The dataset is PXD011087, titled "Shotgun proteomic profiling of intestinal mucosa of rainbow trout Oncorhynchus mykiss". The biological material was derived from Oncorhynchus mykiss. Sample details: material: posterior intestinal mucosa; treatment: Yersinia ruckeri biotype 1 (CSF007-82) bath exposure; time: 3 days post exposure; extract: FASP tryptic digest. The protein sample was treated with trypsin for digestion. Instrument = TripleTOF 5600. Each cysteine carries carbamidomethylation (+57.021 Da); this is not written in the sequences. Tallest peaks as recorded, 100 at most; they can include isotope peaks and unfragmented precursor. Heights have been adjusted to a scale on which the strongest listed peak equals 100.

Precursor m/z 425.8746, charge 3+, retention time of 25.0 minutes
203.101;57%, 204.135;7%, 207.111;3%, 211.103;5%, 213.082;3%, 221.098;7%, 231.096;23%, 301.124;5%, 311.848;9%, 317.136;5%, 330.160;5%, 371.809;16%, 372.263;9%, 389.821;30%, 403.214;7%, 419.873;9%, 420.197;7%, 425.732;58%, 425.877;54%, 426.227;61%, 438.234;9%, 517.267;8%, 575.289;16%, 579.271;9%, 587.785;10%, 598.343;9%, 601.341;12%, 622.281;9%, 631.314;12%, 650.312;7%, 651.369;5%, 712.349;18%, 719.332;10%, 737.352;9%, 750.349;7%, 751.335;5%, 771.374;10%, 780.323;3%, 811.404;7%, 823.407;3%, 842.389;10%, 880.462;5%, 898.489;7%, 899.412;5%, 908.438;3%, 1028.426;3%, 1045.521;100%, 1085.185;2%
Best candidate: TEFSVHHYAGK
Confidence: 99%
Other possibilities: none
Mods: none
Calculated mass: 1274.6044 Da
Error: -1.9 ppm
Intensity explained: 47%
Peaks accounted for: 204.135: y2; 438.234: y4; 575.289: y5; 712.349: y6; 811.404: y7; 1045.521: y9; 587.785: y10++; 231.096: b2; 579.271: y10-NH3++; 203.101: a2; 419.873: prec-H2O+++; 420.197: prec-NH3+++; 425.877: prec+++